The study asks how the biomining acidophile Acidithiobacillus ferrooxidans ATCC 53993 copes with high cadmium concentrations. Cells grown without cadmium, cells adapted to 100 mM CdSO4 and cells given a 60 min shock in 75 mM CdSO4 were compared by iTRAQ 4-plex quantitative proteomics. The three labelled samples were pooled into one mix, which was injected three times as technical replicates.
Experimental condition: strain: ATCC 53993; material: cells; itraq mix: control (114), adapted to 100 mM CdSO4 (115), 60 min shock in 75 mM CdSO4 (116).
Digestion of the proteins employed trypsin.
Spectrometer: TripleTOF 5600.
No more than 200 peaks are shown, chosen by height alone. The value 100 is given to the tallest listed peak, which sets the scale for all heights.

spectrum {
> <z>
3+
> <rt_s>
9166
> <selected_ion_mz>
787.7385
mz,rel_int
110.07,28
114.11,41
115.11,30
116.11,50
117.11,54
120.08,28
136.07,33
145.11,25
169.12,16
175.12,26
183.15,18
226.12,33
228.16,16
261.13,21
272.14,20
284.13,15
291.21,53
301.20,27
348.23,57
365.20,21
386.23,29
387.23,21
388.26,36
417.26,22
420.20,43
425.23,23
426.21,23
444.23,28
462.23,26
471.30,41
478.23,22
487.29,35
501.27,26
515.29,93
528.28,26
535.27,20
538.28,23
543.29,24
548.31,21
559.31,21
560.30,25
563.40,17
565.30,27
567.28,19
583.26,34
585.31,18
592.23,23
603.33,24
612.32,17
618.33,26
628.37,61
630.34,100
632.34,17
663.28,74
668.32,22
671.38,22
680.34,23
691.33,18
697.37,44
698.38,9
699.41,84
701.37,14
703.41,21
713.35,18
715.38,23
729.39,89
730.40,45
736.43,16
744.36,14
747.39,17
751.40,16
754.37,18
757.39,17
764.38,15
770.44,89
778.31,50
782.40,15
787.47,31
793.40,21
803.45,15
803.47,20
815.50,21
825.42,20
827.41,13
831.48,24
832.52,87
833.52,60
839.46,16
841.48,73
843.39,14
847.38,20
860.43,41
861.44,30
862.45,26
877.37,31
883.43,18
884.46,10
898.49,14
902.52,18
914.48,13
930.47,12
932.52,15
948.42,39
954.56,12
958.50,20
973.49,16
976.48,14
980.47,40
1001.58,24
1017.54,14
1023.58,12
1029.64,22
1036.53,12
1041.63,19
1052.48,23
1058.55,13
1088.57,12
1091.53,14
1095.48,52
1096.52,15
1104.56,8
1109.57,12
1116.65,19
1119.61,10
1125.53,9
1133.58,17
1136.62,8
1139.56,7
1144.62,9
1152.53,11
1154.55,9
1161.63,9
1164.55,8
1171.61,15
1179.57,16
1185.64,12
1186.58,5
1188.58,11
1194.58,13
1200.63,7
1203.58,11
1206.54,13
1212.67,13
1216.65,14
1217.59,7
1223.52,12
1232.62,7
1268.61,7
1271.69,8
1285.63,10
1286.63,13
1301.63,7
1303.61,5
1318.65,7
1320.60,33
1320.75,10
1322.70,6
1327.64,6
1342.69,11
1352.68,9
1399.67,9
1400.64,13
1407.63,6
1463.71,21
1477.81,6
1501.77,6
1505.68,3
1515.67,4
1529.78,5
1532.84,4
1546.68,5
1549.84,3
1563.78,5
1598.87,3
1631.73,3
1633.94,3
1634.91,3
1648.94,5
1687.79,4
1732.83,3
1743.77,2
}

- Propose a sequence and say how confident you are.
  (itraq4)-LQELAAALSPQFAVDAGDMNR
Probability correct: 99%

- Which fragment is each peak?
  515.29 -> b3 | 770.44 -> b6 | 699.41 -> b5 | 663.28 -> y6 | 841.48 -> b7 | 628.37 -> b4 | 117.11 -> reporter ion | 1095.48 -> y10 | 778.31 -> y7 | 116.11 -> reporter ion | 420.20 -> y3 | 114.11 -> reporter ion | 948.42 -> y9 | 487.29 -> a3 | 1320.60 -> y12 | 877.37 -> y8 | 115.11 -> reporter ion | 120.08 -> immonium F | 175.12 -> y1 | 145.11 -> intact tag | 543.29 -> internal PQFAV | 272.14 -> y2-NH3 | 1023.58 -> b9-H2O | 1223.52 -> y11 | 954.56 -> b8 | 1407.63 -> y13

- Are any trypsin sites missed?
  Missed cleavages: none.

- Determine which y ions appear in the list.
  y1, y3, y6, y7, y8, y9, y10, y11, y12 and y13.

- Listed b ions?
  b3, b4, b5, b6, b7 and b8.